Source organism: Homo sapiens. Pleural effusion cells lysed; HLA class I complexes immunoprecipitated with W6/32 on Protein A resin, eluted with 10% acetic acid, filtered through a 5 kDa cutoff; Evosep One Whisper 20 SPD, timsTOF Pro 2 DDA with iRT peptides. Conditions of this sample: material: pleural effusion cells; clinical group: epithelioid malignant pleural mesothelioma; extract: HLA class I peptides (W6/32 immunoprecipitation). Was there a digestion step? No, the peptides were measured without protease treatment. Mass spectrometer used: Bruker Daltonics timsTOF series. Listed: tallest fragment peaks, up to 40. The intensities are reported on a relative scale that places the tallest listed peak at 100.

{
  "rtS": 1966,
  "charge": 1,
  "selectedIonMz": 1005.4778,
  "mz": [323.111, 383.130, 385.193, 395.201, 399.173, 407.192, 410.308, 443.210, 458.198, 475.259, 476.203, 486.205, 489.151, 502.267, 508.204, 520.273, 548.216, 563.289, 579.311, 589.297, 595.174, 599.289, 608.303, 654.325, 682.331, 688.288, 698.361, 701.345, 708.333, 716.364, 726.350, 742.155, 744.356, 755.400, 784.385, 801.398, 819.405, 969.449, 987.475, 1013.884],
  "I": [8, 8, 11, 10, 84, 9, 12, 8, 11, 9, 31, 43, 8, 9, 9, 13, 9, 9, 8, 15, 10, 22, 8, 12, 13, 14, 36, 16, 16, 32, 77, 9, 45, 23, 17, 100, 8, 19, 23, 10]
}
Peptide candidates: {"GTFTLSHGW": 0.99}
Chemical formula: C47H64N12O13
Monoisotopic mass: 1004.4716 Da
Matched intensity: 59%
Bond coverage: 5 of 8
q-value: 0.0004
Source protein: Complement C2 (C2, P06681)
Location: 33-41
Observed mass: 1004.471 Da
Residues the ladder does not order: G1-T4
Ion assignments: 399.173 -> y(3) +HGW, 486.205 -> y(4) +S, 599.289 -> y(5) +L, 407.192 -> b(4), 520.273 -> b(5) +L, 744.356 -> b(7) +SH, 801.398 -> b(8) +G, 682.331 -> y(6)-H2O, 502.267 -> b(5)-H2O, 589.297 -> b(6)-H2O, 726.350 -> b(7)-H2O, 716.364 -> a(7), 987.475 -> parent-H2O, 395.201 -> internal LSHG